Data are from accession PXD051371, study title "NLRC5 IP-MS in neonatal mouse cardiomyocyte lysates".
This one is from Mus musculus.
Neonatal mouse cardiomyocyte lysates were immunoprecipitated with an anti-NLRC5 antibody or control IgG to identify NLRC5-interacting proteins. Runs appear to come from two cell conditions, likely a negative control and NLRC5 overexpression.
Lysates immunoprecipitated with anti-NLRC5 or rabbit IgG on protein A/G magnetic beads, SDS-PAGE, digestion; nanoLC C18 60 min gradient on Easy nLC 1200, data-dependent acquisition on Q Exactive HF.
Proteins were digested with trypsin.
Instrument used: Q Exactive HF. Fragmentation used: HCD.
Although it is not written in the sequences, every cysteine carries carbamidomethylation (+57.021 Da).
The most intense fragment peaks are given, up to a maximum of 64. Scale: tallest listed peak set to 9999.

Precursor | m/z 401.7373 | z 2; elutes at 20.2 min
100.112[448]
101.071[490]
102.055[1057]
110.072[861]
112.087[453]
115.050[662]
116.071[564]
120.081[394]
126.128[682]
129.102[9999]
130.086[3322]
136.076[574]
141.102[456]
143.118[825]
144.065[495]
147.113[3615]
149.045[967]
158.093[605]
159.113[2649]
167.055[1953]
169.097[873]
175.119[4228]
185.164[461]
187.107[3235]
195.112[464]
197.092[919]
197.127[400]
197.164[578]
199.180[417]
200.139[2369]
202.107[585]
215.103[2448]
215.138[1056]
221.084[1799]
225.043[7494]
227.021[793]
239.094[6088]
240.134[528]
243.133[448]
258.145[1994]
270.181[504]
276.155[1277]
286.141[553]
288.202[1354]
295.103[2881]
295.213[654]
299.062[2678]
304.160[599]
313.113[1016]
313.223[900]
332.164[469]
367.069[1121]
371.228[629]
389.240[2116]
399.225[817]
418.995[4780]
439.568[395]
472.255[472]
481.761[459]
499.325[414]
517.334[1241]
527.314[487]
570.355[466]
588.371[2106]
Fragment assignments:
- immonium E, 102.06
- y(1)-H2O, 129.10
- y(1)-NH3, 130.09
- y(1), 147.11
- a(2), 187.11
- b(2)-H2O, 197.09
- b(2), 215.10
- a(3), 258.15
- y(2), 276.16
- b(3), 286.14
- int. AKL, 313.22
- y(3)-H2O, 371.23
- y(3), 389.24
- y(4)-H2O, 499.33
- y(4), 517.33
- b(5), 527.31
- y(5)-H2O, 570.36
- y(5), 588.37
Best candidate: (+27.99)-SVAKLEK (more likely than not, 80%) / S(+27.99)VAKLEK (less likely, 10%)
The site of the modification is ambiguous.
Measured neutral mass: 801.460 Da